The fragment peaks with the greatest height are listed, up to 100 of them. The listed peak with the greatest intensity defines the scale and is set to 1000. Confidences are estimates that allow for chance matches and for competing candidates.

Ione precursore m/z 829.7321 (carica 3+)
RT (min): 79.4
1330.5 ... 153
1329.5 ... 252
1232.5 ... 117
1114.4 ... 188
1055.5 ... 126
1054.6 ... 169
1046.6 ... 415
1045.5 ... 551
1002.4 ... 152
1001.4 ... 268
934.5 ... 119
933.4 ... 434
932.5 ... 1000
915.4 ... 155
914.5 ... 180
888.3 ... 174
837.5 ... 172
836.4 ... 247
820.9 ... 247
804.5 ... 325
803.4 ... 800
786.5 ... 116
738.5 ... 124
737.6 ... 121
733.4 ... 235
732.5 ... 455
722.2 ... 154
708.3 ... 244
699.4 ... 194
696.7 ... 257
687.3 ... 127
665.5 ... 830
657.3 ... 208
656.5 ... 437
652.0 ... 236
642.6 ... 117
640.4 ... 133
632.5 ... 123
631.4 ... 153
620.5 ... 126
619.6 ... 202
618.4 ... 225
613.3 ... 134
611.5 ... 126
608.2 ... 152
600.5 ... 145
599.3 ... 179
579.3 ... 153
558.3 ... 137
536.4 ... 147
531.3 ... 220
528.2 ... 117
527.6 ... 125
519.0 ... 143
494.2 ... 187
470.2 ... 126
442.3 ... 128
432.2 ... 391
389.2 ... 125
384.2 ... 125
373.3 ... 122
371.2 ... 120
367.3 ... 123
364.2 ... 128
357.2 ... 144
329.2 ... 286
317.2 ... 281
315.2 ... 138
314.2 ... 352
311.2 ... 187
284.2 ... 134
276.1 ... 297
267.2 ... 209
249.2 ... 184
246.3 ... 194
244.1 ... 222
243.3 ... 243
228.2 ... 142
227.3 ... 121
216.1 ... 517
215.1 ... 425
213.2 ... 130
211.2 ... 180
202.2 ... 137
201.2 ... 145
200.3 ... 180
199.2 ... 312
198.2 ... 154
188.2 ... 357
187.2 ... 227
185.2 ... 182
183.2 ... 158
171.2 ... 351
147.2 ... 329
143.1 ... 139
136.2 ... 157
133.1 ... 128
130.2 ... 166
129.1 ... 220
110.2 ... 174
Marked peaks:
110.2 → imm(H)
129.1 → y1-H2O
147.2 → y1
188.2 → a2
216.1 → b2
246.3 → y2
311.2 → b3-H2O
317.2 → y3
329.2 → b3
432.2 → y4
442.3 → b4
531.3 → y5
579.3 → b5
618.4 → y6
656.5 → b10-H2O 2+
665.5 → b10 2+
708.3 → b6
732.5 → y7
733.4 → y7 13C
803.4 → y8
804.5 → y8 13C
836.4 → b7
837.5 → b7 13C
914.5 → y9-H2O
932.5 → y9
933.4 → y9 13C
1045.5 → y10
1046.6 → y10 13C
1054.6 → b8
1055.5 → b8 13C
1329.5 → b10
1330.5 → b10 13C
Leading candidate: NTLLHEQW(+31.99)C(+57.02)DLLEANSVDAVK
Probability: 90%
Mods: dioxidation on W8 and carbamidomethylation on C9 | Chemical formula: C106H167N29O38S | Precursor mass error: -0.1 ppm | Explained intensity: 48% | Bond coverage: 18 of 20 | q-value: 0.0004 | Precursor neutral mass: 2486.174 Da | Order not shown by the fragments: N1-T2, C9-D10

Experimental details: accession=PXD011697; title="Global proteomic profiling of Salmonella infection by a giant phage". The sample comes from Salmonella phage SPN3US. Experimental condition: material: cells; medium: M9CA medium with glucose. The proteins were cleaved with trypsin. Mass spectrometer: Orbitrap Fusion Lumos. Fragment masses are of low resolution, good to about 0.5 m/z.